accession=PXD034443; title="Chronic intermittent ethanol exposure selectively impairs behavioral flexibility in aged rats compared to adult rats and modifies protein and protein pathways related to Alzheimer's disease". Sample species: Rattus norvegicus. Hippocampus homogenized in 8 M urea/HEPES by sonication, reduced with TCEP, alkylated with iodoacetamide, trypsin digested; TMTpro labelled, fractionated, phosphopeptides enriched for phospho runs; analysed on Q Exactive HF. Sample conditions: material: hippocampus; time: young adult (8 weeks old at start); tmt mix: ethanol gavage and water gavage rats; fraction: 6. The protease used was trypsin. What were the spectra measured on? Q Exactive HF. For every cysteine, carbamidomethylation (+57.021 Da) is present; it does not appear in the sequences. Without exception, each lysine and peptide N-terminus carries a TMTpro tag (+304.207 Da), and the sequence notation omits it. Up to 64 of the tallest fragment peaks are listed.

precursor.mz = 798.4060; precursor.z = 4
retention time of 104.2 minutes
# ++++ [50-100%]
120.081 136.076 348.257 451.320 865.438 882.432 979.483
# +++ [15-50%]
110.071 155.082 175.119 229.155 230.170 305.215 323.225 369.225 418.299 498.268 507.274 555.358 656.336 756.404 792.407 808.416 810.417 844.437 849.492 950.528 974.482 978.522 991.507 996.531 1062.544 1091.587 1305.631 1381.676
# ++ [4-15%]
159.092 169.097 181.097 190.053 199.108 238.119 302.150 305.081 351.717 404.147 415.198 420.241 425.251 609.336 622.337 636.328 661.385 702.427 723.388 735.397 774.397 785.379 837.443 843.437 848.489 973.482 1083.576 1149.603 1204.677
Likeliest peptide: DSPFGGLPTFSLAQSPASFPPEASEPPR
ID confidence: 90%
Calculated mass: 3189.5943 Da
Precursor mass error: +0.2 ppm
Backbone bonds with an ion: 13 of 27
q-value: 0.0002
Precursor neutral mass: 3189.595 Da
Stretches of unproven order: P3-G5, P8-S15, P16-F19, A23-S24
Assignments: 120.081 -> imm. F | 175.119 -> y1 | 302.150 -> int PFG | 305.215 -> cleaved tag | 369.225 -> y3 | 420.241 -> b1 | 498.268 -> y4 | 507.274 -> b2 | 656.336 -> y6 | 785.379 -> y7 | 808.416 -> b5 | 837.443 -> a6 | 865.438 -> b6 | 882.432 -> y8 | 950.528 -> a7 | 978.522 -> b7 | 979.483 -> y9 | 1381.676 -> y13